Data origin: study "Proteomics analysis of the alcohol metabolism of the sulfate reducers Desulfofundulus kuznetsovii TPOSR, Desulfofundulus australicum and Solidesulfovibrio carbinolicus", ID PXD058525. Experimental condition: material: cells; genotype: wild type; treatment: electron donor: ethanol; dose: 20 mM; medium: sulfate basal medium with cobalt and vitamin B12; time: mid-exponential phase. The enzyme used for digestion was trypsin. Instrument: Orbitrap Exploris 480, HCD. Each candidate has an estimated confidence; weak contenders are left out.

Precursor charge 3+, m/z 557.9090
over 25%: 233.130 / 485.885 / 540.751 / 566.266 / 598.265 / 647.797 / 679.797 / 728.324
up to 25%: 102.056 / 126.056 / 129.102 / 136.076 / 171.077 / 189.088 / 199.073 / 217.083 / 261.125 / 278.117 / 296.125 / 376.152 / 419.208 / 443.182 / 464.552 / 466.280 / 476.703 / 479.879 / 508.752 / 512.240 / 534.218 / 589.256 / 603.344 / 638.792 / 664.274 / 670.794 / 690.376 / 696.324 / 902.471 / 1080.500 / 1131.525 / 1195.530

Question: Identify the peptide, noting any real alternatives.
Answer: ESPYDGGEM(ox)SHYRK [0.99]

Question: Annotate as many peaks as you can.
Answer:
485.885: y12^3+
598.265: y10^2+
679.797: y11^2+
540.751: y9^2+
233.130: int. PY-CO
566.266: y10-CH4SO^2+
728.324: y12^2+
647.797: y11-CH4SO^2+
696.324: y12-CH4SO^2+
376.152: int. PYD
508.752: y9-CH4SO^2+
189.088: a2
199.073: b2-H2O
261.125: int. PY
136.076: imm(Y)
690.376: y5
296.125: b3-H2O
589.256: y10-H2O^2+
466.280: y3
512.240: y8^2+
217.083: b2
1195.530: y10
670.794: y11-H2O^2+
129.102: y1-H2O
102.056: a1
419.208: y6^2+
1080.500: y9
603.344: y4
1131.525: y10-CH4SO